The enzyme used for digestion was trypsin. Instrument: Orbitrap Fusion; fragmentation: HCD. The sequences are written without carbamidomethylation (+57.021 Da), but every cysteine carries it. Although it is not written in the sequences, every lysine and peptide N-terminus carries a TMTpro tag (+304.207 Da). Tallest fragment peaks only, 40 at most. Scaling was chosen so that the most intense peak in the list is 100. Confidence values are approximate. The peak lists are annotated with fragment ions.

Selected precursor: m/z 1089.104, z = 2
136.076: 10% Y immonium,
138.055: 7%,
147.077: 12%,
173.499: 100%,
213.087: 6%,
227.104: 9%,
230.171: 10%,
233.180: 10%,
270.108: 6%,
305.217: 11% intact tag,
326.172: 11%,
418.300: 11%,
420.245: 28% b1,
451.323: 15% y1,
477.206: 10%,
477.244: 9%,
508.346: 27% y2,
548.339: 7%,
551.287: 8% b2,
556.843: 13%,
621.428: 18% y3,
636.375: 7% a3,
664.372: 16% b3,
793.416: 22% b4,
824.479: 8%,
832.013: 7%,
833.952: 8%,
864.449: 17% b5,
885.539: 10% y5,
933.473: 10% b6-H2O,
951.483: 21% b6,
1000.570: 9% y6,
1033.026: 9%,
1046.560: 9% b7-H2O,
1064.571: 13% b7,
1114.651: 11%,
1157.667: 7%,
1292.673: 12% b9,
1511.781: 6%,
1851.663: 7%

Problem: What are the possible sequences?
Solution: DMLEASILDTYLGK
Assignment confidence: almost certain, 99%